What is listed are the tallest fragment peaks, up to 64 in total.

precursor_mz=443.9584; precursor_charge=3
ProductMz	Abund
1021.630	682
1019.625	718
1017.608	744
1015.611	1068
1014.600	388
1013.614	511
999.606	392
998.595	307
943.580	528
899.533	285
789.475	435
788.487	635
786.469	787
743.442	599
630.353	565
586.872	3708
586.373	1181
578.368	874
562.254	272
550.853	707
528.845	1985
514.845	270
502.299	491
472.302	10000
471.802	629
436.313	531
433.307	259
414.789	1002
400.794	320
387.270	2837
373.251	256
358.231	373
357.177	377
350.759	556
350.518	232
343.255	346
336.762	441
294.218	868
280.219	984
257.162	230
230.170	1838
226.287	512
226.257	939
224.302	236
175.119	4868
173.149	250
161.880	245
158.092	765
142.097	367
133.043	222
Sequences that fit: {"[TMT6plex]-K[TMT6plex]LQDLVR": "about even, 50%", "[TMT6plex]-K[TMT6plex]IQDIVR": "about even, 50%"}
The I/L forms fit the peaks equally well.
Measured neutral mass: 1328.853 Da
Interpreted peaks under the best match: y1-NH3 = 158.092; y1 = 175.119; whole tag = 230.170; y2-NH3 = 257.162; b1^2 = 294.218; b2^2 = 350.759; LQD internal = 357.177; y3 = 387.270; b3^2 = 414.789; b4^2 = 472.302; y4 = 502.299; b5^2 = 528.845; b6^2 = 578.368; y5 = 630.353; y6 = 743.442; b4 = 943.580

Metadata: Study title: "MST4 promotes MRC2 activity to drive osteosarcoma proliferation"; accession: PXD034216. The sample originates from Homo sapiens. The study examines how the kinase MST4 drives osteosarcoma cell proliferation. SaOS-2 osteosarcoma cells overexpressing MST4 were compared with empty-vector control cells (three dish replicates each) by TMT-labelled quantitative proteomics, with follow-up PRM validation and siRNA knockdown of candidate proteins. The sample: strain: SaOS-2; material: osteosarcoma cells; tmt mix: MST4 overexpression and empty vector control, three replicates each. Peptides were generated by digestion with trypsin. Acquired on Orbitrap Fusion with HCD.